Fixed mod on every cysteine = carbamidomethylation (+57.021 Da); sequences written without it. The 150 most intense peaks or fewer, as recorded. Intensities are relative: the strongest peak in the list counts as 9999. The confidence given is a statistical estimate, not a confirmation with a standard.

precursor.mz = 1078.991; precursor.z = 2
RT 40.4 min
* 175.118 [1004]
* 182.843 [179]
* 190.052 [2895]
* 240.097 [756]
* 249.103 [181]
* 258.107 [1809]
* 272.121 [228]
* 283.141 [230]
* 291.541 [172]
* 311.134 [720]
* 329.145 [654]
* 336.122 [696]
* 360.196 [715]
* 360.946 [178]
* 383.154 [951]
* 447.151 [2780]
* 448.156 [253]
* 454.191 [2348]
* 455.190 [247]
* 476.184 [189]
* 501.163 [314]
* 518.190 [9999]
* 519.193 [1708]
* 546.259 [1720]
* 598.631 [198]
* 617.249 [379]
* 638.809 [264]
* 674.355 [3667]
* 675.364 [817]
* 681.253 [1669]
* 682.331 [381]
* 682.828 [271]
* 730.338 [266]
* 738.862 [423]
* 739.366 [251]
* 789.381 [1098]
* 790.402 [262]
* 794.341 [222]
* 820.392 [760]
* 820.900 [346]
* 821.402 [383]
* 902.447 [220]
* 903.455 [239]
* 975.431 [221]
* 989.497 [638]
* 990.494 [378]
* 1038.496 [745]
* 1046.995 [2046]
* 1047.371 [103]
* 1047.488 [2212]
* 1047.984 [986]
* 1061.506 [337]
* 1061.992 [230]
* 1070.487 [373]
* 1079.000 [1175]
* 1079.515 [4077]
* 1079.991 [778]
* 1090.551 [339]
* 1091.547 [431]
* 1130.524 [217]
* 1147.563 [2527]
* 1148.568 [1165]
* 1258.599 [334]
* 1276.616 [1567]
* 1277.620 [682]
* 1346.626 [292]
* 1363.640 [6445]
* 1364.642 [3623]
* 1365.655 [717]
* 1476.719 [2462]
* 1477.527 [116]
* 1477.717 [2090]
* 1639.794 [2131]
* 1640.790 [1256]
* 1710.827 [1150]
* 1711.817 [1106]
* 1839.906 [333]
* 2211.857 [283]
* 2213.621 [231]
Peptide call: (+42.01)-M(+15.99)EQAYISEGTSIDKGENAR
Probability correct: 99%
Chemical formula: C88H141N25O36S
Share of listed intensity explained: 86%
Cleavages seen: 14 of 18
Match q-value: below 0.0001
Species: Phaeodactylum tricornutum
Observed mass: 2155.967 Da
Assignments: b4 518.190, y13 1363.640, y6 674.355, y13 isotope 1364.642, b1 190.052, b3 447.151, y11 1147.563, y14 1476.719, b4-CH4SO 454.191, precursor-CH4SO++ isotope 1047.488, y15 1639.794, y14 isotope 1477.717, precursor-CH4SO++ 1046.995, EQ internal 258.107, y5 546.259, b4 isotope 519.193, b5 681.253, y12 1276.616, y15 isotope 1640.790, y11 isotope 1148.568, y16 1710.827, y16 isotope 1711.817, y7 789.381, y1 175.118, precursor-CH4SO++ 2nd isotope 1047.984, b3-CH4SO 383.154, y6 isotope 675.364, y15++ 820.392, EQ-H2O internal 240.097, EQA-H2O internal 311.134, y13 2nd isotope 1365.655, y3 360.196, y12 isotope 1277.620, EQA internal 329.145, y9 989.497, y10 isotope 1091.547, y14++ 738.862, y15++ 2nd isotope 821.402, y13++ 682.331, y9 isotope 990.494, precursor-NH3++ 1070.487, y15++ isotope 820.900, y10 1090.551, y12-H2O 1258.599, b4-NH3 501.163, y13-NH3 1346.626, y13++ isotope 682.828, b6-CH4SO 730.338, y12++ 638.809, b3 isotope 448.156, y14++ isotope 739.366, b4-CH4SO isotope 455.190, b6 794.341, y11-NH3 1130.524

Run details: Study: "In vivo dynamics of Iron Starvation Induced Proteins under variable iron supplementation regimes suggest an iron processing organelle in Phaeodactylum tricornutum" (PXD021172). The sample is from Phaeodactylum tricornutum. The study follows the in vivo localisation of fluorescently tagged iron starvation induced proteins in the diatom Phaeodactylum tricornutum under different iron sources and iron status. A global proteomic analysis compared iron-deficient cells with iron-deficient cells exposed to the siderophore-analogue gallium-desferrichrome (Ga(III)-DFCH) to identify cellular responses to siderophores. Recorded for this sample: material: cells. The digesting enzyme was trypsin. Run on Q Exactive Plus.